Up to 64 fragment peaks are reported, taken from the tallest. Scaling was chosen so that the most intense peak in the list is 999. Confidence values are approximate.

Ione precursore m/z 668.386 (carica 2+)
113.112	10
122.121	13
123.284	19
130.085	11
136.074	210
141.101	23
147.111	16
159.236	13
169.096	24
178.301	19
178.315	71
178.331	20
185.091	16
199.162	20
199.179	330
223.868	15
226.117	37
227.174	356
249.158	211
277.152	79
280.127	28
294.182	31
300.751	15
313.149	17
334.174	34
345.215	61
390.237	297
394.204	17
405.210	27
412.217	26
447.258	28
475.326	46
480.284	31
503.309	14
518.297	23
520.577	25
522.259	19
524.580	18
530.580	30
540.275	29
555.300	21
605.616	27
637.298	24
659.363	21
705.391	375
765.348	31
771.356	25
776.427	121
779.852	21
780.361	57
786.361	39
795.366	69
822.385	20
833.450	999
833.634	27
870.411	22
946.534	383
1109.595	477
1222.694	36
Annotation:
y1 147.111
y2 294.182
y4 480.284
y6 705.391
y7 776.427
y8 833.450
y9 946.534
y10 1109.595
y10^2 555.300
y11 1222.694
b2 227.174
b3 390.237
y1-NH3 130.085
y2-NH3 277.152
a2 199.179
int AP-CO 141.101
int AP 169.096
int PQ 226.117
int PQS 313.149
int YIG 334.174
int YIGA 405.210
int PQSV 412.217
int LYIG 447.258
Imm-Y 136.074
Proposed peptides: {"LLYIGAPQSVFK": 0.99}
Backbone bonds with an ion: 9 of 11; Measured neutral mass: 1334.757 Da; Stretches of unproven order: P7-Q8, S9-V10

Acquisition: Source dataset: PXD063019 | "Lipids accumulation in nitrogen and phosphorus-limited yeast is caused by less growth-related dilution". The study covers Yarrowia lipolytica and Rhodotorula toruloides. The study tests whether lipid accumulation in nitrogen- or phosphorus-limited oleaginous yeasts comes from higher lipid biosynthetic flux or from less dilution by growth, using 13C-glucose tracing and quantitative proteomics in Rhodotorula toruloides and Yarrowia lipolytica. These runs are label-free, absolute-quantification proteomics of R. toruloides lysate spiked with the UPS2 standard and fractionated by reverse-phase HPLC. Conditions of this sample: strain: IFO0880; material: cells; method: label-free data-dependent acquisition, Orbitrap Fusion Lumos. enzyme=trypsin. Peptides were fragmented with HCD.